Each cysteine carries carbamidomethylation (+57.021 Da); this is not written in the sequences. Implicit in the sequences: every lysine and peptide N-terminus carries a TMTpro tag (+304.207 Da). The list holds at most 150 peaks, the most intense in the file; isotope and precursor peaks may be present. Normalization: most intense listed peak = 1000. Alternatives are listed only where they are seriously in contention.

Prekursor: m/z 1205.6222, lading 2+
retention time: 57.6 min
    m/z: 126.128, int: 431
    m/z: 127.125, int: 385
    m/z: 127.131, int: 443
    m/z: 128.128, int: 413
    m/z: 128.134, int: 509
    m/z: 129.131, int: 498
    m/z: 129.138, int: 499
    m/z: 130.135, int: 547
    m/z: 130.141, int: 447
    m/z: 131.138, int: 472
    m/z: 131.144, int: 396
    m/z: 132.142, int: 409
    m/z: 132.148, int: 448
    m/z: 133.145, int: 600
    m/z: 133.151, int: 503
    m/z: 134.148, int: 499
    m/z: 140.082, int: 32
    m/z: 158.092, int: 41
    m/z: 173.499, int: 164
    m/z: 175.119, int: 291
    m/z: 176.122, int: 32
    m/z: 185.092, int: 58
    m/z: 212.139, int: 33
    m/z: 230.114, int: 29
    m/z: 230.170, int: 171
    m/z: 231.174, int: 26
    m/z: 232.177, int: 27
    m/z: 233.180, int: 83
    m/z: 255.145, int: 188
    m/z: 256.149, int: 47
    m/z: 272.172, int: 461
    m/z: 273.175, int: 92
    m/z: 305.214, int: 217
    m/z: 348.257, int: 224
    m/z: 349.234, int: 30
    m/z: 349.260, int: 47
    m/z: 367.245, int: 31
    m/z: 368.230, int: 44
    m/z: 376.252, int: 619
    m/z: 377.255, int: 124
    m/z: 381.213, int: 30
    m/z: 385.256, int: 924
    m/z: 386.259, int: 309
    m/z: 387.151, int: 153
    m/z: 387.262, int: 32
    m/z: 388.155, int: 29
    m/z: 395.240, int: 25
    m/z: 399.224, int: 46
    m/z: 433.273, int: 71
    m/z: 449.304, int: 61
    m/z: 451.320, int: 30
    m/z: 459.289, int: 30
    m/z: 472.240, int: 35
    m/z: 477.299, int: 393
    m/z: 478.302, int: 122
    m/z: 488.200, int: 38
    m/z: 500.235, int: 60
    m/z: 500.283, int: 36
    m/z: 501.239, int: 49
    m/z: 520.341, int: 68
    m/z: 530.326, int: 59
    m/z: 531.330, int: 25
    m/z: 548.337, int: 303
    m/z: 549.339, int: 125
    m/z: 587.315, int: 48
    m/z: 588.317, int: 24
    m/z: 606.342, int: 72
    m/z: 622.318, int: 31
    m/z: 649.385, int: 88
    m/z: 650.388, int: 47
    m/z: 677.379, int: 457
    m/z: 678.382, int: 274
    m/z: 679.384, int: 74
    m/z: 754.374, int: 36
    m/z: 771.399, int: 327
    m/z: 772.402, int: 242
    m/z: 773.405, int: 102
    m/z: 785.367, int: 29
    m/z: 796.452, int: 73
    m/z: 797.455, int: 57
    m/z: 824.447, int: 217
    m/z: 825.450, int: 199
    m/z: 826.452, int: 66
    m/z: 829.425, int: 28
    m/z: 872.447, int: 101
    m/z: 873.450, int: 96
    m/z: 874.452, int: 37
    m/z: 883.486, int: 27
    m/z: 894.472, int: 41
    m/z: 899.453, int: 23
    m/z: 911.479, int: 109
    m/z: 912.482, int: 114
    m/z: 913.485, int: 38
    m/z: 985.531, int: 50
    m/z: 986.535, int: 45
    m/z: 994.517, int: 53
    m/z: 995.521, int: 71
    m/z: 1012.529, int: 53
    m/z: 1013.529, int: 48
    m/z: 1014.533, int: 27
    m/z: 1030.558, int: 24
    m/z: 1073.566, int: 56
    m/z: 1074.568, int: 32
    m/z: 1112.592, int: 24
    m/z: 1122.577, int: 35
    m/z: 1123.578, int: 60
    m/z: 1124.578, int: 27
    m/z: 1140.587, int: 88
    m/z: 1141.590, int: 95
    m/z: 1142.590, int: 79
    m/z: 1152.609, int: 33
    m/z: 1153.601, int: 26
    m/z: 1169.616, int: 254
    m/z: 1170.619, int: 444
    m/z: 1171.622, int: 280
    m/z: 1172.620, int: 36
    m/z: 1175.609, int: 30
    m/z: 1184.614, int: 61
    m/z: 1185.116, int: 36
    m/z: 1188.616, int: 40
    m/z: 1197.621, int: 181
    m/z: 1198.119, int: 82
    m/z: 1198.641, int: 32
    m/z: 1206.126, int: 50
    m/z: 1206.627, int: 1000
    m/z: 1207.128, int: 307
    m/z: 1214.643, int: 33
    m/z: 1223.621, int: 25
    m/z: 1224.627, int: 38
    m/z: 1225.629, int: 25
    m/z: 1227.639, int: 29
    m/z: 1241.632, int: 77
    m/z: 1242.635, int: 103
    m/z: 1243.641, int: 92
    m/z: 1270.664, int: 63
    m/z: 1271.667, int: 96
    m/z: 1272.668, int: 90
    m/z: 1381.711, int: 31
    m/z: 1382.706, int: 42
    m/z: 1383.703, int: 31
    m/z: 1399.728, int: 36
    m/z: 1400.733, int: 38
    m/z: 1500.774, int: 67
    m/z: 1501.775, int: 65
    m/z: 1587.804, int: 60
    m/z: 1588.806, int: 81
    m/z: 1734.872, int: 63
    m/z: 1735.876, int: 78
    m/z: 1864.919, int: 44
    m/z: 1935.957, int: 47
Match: ATAEFSTQTPSLTPSSDIPR
Match probability: 0.99
Mods: only the fixed ones | Elemental formula: C98[13C]7H169N25[15N]2O37 | Theoretical neutral mass: 2409.2348 Da | Mass error: -2.1 ppm | Share of listed intensity explained: 78% | Organism: Rattus norvegicus | Observed mass: 2409.230 Da | Stretches of unproven order: P10-S11, P14-S15
Ion assignments: y1+ +R = 175.119; y2+ +P = 272.172; y3+ +I = 385.256; y4+ +D = 500.283; y5+ +S = 587.315; y7+ +PS = 771.399; y8+ +T = 872.447; y9+ +L = 985.531; y11+ +PS = 1169.616; y12+ +T = 1270.664; b1+ +A = 376.252; b2+ +T = 477.299; b3+ +A = 548.337; b4+ +E = 677.379; b5+ +F = 824.447; b6+ +S = 911.479; b7+ +T = 1012.529; b8+ +Q = 1140.587; b9+ +T = 1241.632; y1-NH3+ = 158.092; y2-NH3+ = 255.145; y3-H2O+ = 367.245; y3-NH3+ = 368.230; y7-NH3+ = 754.374; b2-H2O+ = 459.289; b3-H2O+ = 530.326; b7-H2O+ = 994.517; b8-H2O+ = 1122.577; b9-H2O+ = 1223.621; a1+ = 348.257; a2+ = 449.304; a3+ = 520.341; a4+ = 649.385; a5+ = 796.452; a6+ = 883.486; a8+ = 1112.592; int PS = 185.092; int TQ = 230.114; int PSSD = 387.151; int TPSL = 399.224; int PSSDI = 500.235; intact tag = 305.214; reporter = 126.128; reporter = 127.125; reporter = 127.131; reporter = 128.128; reporter = 128.134; reporter = 129.131; reporter = 129.138; reporter = 130.135; reporter = 130.141; reporter = 131.138; reporter = 131.144; reporter = 132.142; reporter = 132.148; reporter = 133.145; reporter = 133.151; reporter = 134.148; y1+ isotope = 176.122; y2-NH3+ isotope = 256.149; y2+ isotope = 273.175; a1+ isotope = 349.260; b1+ isotope = 377.255; y3+ isotope = 386.259; y3+ 2nd isotope = 387.262; int PSSD isotope = 388.155; b2+ isotope = 478.302; b3-H2O+ isotope = 531.330; b3+ isotope = 549.339; y5+ isotope = 588.317; a4+ isotope = 650.388; b4+ isotope = 678.382; b4+ 2nd isotope = 679.384; y7+ isotope = 772.402; y7+ 2nd isotope = 773.405; a5+ isotope = 797.455; b5+ isotope = 825.450; b5+ 2nd isotope = 826.452; y8+ isotope = 873.450; y8+ 2nd isotope = 874.452; b6+ isotope = 912.482; b6+ 2nd isotope = 913.485; y9+ isotope = 986.535; b7+ isotope = 1013.529; b7+ 2nd isotope = 1014.533; b8+ isotope = 1141.590; b8+ 2nd isotope = 1142.590; b9+ isotope = 1242.635; b9+ 2nd isotope = 1243.641; y12+ isotope = 1271.667; y12+ 2nd isotope = 1272.668

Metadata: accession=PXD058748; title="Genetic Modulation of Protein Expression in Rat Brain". Biological source: Rattus norvegicus. Recorded for this sample: material: whole brain. Digestion was done with trypsin. The measurements used Orbitrap Fusion as the mass spectrometer and HCD for fragmentation.